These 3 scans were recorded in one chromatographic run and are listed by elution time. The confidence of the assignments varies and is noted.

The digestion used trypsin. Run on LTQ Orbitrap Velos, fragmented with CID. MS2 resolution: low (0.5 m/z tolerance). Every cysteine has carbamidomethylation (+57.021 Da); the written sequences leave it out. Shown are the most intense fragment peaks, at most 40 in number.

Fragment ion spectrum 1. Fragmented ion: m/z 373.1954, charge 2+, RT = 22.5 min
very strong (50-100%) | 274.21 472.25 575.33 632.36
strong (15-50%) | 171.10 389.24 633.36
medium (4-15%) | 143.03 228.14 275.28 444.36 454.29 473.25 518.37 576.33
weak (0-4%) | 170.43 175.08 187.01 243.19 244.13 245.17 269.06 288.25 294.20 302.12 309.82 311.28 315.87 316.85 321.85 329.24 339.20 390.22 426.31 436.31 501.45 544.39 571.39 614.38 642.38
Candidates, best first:
1) LGGGGQEK (20%)
2) AVEDGVR (10%)
3) none of these (70%)
More than one sequence is compatible with the scan.
Fragment annotation, assuming the first: 171.10 b2; 228.14 b3; 288.25 y6++; 316.85 y7++; 518.37 y5; 575.33 y6; 576.33 y6 M+1; 632.36 y7; 633.36 y7 M+1

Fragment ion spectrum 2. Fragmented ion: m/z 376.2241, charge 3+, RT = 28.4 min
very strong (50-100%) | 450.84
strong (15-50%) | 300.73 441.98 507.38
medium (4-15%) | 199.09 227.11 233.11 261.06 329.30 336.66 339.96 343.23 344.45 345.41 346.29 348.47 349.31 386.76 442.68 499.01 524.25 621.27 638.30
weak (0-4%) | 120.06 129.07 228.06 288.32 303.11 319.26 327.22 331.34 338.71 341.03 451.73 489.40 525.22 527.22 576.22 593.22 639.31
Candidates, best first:
1) LLQGDTPVRK (90%)
Backbone bonds with an ion: 5 of 9
Fragment annotation: 199.09 a2; 227.11 b2; 300.73 y5++; 303.11 y2; 327.22 a3; 386.76 y7++; 441.98 y8-H2O++; 450.84 y8++; 507.38 y9++; 527.22 b5

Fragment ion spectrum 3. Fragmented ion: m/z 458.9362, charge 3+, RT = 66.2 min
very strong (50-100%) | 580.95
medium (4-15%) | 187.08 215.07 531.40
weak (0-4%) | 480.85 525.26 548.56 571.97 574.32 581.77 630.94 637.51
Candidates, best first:
1) TIVTTLQDSIRK (90%)
Backbone bonds with an ion: 2 of 11
Fragment annotation: 187.08 a2; 215.07 b2; 531.40 y9++; 580.95 y10++